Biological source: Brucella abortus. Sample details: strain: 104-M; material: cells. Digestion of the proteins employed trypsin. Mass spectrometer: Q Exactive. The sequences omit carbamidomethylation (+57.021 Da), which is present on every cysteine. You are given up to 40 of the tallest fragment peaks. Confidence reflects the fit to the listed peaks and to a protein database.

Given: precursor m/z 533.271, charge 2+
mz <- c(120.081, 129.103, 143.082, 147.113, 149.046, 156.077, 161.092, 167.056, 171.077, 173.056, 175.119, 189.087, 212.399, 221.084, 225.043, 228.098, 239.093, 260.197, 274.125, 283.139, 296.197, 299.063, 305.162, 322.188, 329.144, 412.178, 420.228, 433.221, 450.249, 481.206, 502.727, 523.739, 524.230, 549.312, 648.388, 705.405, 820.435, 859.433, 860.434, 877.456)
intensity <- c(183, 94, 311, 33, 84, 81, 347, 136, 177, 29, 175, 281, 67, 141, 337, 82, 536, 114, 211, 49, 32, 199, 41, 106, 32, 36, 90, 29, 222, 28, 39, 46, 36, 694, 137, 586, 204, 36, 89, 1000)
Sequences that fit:
1) STGDGVVQFR - near certain
Formula: C45H72N14O16 | Theoretical neutral mass: 1064.5251 Da | Intensity explained: 62% | Cleavages seen: 8 of 9 | Protein: Peptidoglycan-binding protein, hypothetical (BruAb1_0779, Q57DY7) | Protein positions: 406-415 | Cleavage: one end was not made by the enzyme | Stretches of unproven order: S1-T2
Peak labels: y1 +R 175.119, y2 +F 322.188, y3 +Q 450.249, y4 +V 549.312, y5 +V 648.388, y6 +G 705.405, y7 +D 820.435, y8 +G 877.456, b2 +ST 189.087, y2-NH3 305.162, y3-NH3 433.221, y8-NH3 860.434, b2-H2O 171.077, b3-H2O 228.098, a2 161.092, internal GD 173.056, internal GDGV 329.144, immonium F 120.081